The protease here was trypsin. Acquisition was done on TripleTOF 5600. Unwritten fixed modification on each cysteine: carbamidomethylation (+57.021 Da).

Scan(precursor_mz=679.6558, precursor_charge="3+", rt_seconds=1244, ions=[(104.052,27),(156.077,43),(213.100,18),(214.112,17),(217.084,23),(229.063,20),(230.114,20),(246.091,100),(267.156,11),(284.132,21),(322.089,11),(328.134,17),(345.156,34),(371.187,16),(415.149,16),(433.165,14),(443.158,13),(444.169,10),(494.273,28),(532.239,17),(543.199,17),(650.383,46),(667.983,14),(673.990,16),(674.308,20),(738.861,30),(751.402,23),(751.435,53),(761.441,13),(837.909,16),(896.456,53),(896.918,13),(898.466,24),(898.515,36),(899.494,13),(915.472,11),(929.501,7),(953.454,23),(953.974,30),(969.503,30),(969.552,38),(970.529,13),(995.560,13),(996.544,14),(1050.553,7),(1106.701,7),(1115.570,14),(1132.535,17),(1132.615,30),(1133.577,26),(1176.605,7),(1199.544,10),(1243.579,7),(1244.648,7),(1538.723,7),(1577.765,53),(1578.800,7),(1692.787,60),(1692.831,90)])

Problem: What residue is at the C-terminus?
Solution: It is histidine (H).

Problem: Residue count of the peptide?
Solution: Its length is 18 residues.

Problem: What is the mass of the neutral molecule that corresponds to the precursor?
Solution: It comes to 2035.946 Da, via (m/z − 1.00728) × 3.

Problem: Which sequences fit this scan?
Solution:
1. MNVDTDTQYAFTRPIAGH - near certain

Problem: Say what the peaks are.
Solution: 104.052 [immonium M], 156.077 [y(1)], 213.100 [y(2)], 217.084 [internal-DT], 229.063 [b(2)-17], 230.114 [internal-TQ], 246.091 [b(2)], 284.132 [y(3)], 328.134 [b(3)-17], 345.156 [b(3)], 443.158 [b(4)-17], 494.273 [y(5)], 650.383 [y(6)], 673.990 [p-17^3], 738.861 [y(13)^2], 751.435 [y(7)], 837.909 [y(15)-18^2], 953.454 [y(17)^2], 1115.570 [y(10)-17], 1577.765 [y(14)], 1692.787 [y(15)]

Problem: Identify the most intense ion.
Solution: The ion at m/z 246.091 is b(2), corresponding to the first 2 residues (MN), charge 1+.

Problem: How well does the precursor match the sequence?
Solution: Theoretical m/z 679.6547; mass error +1.7 ppm.